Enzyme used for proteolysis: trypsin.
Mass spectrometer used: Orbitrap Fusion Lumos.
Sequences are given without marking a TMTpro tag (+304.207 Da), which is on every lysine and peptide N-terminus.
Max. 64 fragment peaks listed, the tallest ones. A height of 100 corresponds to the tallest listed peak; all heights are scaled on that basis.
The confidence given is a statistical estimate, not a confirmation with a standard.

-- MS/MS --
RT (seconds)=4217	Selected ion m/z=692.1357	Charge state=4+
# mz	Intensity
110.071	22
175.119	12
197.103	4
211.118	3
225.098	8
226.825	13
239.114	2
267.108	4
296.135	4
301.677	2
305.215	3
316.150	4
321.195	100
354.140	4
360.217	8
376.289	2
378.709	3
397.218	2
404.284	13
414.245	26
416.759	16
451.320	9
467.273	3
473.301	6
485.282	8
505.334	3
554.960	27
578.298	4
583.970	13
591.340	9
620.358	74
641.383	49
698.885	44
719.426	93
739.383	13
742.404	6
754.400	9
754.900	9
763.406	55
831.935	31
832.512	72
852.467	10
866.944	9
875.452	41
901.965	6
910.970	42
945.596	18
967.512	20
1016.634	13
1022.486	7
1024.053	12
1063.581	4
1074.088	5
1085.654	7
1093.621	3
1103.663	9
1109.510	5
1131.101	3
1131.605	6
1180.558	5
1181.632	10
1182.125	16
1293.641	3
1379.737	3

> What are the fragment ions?
imm. H (110.071) | y1 (175.119) | internal-SH-CO (197.103) | internal-SH (225.098) | internal-HE-CO (239.114) | internal-HE (267.108) | internal-ASH (296.135) | cleaved tag (305.215) | internal-TDV (316.150) | y6++ (321.195) | internal-SHE (354.140) | a1 (376.289) | y7++ (378.709) | y4-NH3 (397.218) | b1 (404.284) | y4 (414.245) | b2 (505.334) | y15+++ (554.960) | y16+++ (583.970) | y11++ (591.340) | b3 (620.358) | y6 (641.383) | y13++ (698.885) | b4 (719.426) | y7-NH3 (739.383) | b11++ (742.404) | y21+++ (754.400) | y14-NH3++ (754.900) | y14++ (763.406) | y15++ (831.935) | b5 (832.512) | y8-NH3 (852.467) | y16-NH3++ (866.944) | y16++ (875.452) | y17-H2O++ (901.965) | y17++ (910.970) | b6 (945.596) | y18++ (967.512) | b7 (1016.634) | y19++ (1024.053) | b8-H2O (1085.654) | b8 (1103.663) | y21++ (1131.101) | y21++ 13C (1131.605) | y22++ (1181.632) | y22++ 13C (1182.125) | y13-NH3 (1379.737)

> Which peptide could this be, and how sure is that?
VTDVLLASHENTAQIIDARPAAR
Match confidence: 0.99
Other possibilities: none found

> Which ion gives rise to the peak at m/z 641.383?
mz=641.383; ion=y6; description=the last 6 residues (ARPAAR), charge 1+